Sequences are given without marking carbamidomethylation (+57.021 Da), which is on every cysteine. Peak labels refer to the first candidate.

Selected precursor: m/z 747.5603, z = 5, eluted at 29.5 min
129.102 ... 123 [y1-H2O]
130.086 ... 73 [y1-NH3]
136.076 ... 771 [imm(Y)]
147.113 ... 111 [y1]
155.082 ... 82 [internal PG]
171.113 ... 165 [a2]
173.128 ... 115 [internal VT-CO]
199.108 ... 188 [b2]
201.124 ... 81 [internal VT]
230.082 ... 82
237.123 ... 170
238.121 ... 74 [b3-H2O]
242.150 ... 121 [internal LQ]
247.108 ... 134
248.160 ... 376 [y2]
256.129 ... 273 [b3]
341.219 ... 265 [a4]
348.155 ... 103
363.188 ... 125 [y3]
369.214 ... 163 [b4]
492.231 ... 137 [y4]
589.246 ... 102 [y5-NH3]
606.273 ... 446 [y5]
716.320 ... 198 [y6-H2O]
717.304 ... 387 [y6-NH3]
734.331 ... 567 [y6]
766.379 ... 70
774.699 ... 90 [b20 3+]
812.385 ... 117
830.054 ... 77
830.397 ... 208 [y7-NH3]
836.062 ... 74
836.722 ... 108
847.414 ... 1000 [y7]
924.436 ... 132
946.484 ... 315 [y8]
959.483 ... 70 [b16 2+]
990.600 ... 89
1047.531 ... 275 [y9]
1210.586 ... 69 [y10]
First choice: TPGIWLLHCHVTDHIHAGM(ox)ETTYTVLQNEDTK (very likely, 90%)
Modified residues: oxidation on M19
Calculated mass: 3732.7665 Da
Mass error: -0.4 ppm
Matched intensity: 86%
Backbone bonds with an ion: 15 of 31
Observed mass: 3732.765 Da

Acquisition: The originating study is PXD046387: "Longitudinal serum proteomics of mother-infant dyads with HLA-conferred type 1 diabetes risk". Taxonomy: Homo sapiens. Conditions of this sample: material: serum; clinical group: HLA-conferred type 1 diabetes risk. Digestion was done with trypsin. Tandem mass spectra were obtained on Q Exactive HF by means of HCD fragmentation.